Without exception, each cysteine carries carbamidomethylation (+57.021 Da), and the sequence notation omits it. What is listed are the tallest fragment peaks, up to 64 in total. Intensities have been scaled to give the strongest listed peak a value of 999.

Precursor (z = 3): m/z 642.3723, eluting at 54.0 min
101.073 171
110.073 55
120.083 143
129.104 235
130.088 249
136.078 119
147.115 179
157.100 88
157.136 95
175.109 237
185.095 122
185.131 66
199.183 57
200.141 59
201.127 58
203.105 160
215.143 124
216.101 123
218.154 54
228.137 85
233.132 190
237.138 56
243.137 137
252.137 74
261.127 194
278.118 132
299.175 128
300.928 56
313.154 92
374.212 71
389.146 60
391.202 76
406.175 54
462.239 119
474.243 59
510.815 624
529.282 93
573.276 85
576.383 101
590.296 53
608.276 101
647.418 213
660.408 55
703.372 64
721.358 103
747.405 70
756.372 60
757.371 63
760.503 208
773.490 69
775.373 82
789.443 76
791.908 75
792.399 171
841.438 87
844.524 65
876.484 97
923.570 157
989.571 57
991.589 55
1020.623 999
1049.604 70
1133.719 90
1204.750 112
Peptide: TTQYNIAIPYLATSLKK [99%]
Mods: none; Chemical formula: C89H145N21O26; Monoisotopic mass: 1924.0670 Da; Explained intensity: 72%; Cleavages seen: 10 of 16; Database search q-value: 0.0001; Protein: Metallophosphoesterase (CKN69_01780, A0A2R7ZYR6); Observed mass: 1924.095 Da; Order not fixed by the main ion series: Q3-N5, T13-K16
Annotation: 101.073 -> imm Q | 129.104 -> y1-18 | 130.088 -> y1-17 | 136.078 -> imm Y | 147.115 -> y1 | 157.136 -> internal-IA-28 | 175.109 -> a2 | 185.095 -> b2-18 | 185.131 -> internal-IA | 200.141 -> internal-NI-28 | 201.127 -> internal-SL | 203.105 -> b2 | 228.137 -> internal-NI | 233.132 -> internal-PY-28 | 261.127 -> internal-PY | 278.118 -> internal-YN | 299.175 -> internal-NIA | 313.154 -> b3-18 | 374.212 -> internal-IPY | 391.202 -> internal-YNI | 406.175 -> internal-QYN | 462.239 -> internal-YNIA | 510.815 -> y9^2 | 576.383 -> y5 | 608.276 -> b5 | 647.418 -> y6 | 721.358 -> b6 | 760.503 -> y7 | 775.373 -> b7-17 | 792.399 -> b7 | 923.570 -> y8 | 1020.623 -> y9 | 1133.719 -> y10 | 1204.750 -> y11

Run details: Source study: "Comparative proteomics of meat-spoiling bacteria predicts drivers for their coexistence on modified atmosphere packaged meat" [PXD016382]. The sample: material: bacterial cells; medium: meat simulation medium; time: exponential growth phase. Protease: trypsin. These are HCD spectra acquired on Q Exactive HF-X.